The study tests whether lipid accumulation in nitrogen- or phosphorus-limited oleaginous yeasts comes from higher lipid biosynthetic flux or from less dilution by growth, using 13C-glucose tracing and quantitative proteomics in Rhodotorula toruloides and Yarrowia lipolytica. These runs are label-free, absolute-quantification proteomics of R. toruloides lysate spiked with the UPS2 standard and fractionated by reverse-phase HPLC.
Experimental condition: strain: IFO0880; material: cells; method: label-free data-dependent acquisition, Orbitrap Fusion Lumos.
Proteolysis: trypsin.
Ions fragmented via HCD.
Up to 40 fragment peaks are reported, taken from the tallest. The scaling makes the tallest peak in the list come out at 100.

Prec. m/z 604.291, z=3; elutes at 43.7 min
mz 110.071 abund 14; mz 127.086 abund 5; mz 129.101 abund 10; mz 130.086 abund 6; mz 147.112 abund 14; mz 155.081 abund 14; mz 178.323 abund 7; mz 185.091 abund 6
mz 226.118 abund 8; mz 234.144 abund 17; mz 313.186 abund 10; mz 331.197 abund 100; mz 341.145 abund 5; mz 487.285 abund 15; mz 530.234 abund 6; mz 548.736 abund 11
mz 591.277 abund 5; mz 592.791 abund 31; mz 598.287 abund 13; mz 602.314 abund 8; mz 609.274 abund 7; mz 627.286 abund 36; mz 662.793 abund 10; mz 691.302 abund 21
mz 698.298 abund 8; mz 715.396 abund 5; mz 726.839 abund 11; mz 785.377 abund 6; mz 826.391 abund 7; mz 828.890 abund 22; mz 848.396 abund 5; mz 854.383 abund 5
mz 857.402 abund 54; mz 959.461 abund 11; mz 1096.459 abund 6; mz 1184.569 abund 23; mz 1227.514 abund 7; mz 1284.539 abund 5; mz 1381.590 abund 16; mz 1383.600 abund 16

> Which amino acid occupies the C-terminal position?
K = lysine.

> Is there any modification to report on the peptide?
No.

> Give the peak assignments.
imm(H) 110.071, a2+ 127.086, y1-H2O+ 129.101, y1-NH3+ 130.086, y1+ 147.112, b2+ 155.081, int. PS 185.091, int. PQ 226.118, y2+ 234.144, y3-H2O+ 313.186, y3+ 331.197, int. PQD 341.145, y5+ 487.285, b10++ 548.736, y11++ 592.791, p-H2O+++ 598.287, y6+ 602.314, b6-H2O+ 609.274, b6+ 627.286, b12++ 662.793, b13++ 691.302, int. PQDELD 698.298, y7+ 715.396, y14++ 785.377, y15++ 828.890, y16-H2O++ 848.396, y16++ 857.402, y9+ 959.461, b10+ 1096.459, y11+ 1184.569, b13+ 1381.590

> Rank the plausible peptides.
PGSTFHPQDELDGVPSK, 0.99

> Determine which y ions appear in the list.
y1, y2, y3, y5, y6, y7, y9, y11, y14, y15 and y16.

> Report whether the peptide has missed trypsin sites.
It has none.